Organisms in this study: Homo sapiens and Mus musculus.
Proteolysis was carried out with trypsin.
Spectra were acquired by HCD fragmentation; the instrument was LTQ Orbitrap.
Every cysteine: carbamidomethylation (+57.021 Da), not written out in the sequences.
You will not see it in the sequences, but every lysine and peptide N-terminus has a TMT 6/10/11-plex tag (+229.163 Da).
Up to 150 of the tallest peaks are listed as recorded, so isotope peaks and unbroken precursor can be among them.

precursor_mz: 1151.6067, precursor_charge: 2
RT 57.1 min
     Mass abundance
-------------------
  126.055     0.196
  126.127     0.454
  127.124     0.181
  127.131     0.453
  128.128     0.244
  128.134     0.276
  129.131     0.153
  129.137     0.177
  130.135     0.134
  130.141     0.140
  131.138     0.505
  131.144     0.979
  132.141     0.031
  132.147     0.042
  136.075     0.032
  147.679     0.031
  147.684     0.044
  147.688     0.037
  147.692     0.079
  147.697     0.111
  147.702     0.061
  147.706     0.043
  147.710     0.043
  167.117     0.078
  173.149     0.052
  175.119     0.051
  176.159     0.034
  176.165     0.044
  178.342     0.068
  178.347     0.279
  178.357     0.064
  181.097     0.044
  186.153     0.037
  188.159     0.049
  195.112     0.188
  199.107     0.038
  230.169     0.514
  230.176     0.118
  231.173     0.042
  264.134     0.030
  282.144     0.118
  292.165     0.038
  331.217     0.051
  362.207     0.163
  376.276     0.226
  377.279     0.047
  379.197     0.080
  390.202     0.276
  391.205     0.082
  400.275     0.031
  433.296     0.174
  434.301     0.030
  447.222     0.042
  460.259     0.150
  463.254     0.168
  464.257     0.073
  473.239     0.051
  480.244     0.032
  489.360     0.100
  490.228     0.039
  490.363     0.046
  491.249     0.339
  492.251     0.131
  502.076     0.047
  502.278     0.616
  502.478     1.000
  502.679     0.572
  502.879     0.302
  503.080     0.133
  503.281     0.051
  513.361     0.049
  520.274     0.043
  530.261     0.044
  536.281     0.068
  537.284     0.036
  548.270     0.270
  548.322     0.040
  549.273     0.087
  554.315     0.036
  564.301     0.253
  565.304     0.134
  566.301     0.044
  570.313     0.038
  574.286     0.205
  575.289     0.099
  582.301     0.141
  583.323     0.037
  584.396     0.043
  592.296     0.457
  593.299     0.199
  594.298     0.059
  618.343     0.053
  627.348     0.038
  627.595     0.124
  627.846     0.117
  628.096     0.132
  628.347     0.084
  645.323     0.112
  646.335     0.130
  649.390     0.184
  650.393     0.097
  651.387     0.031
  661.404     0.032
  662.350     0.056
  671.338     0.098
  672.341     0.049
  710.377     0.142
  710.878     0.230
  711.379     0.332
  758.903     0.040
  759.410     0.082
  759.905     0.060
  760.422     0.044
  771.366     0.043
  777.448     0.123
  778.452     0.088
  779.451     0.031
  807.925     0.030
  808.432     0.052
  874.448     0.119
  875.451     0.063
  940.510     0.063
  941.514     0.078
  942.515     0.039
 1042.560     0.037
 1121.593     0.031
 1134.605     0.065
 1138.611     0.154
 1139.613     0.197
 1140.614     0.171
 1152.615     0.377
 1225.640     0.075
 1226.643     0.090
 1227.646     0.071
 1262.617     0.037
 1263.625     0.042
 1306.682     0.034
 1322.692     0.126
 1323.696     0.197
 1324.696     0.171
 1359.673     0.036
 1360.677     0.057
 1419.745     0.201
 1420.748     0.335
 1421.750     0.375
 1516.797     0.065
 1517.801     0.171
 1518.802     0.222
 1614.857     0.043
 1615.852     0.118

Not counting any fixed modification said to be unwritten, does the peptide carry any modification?
No modification to report.

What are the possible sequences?
CTTPPPPPSPTYQCLK [0.90]

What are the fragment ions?
reporter ion = 126.127, reporter ion = 127.124, reporter ion = 127.131, reporter ion = 128.128, reporter ion = 128.134, reporter ion = 129.131, reporter ion = 129.137, reporter ion = 130.135, reporter ion = 130.141, reporter ion = 131.138, reporter ion = 131.144, reporter ion M+1 = 132.141, reporter ion M+1 = 132.147, Imm-Y = 136.075, tag ion = 230.169, tag ion M+1 = 231.173, internal-PPS-18 = 264.134, internal-PPS = 282.144, internal-PPP = 292.165, a_1 = 362.207, y_1 = 376.276, y_1 M+1 = 377.279, internal-PPPS = 379.197, b_1 = 390.202, b_1 M+1 = 391.205, a_2 = 463.254, a_2 M+1 = 464.257, b_2-18 = 473.239, internal-PPSPT = 480.244, y_2 = 489.360, internal-PTYQ = 490.228, y_2 M+1 = 490.363, b_2 = 491.249, b_2 M+1 = 492.251, a_3 = 564.301, a_3 M+1 = 565.304, b_3-18 = 574.286, b_3-18 M+1 = 575.289, b_3 = 592.296, b_3 M+1 = 593.299, b_3 M+2 = 594.298, y_3 = 649.390, y_3 M+1 = 650.393, b_4-18 = 671.338, b_4-18 M+1 = 672.341, y_10^2 = 710.377, y_10^2 M+1 = 710.878, y_10^2 M+2 = 711.379, y_11^2 = 758.903, y_4 = 777.448, y_4 M+1 = 778.452, y_4 M+2 = 779.451, y_5 = 940.510, y_7-17 = 1121.593, y_7 = 1138.611, y_7 M+1 = 1139.613, y_7 M+2 = 1140.614, y_8 = 1225.640, y_8 M+1 = 1226.643, y_8 M+2 = 1227.646, y_9 = 1322.692, y_9 M+1 = 1323.696, y_9 M+2 = 1324.696, y_10 = 1419.745, y_10 M+1 = 1420.748, y_10 M+2 = 1421.750, y_11 = 1516.797

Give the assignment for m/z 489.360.
m/z: 489.360 | Ion: y_2 | Description: the last 2 residues (LK), charge 1+

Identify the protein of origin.
Plasminogen (Plg, P20918, Mus musculus), residues 262 to 277.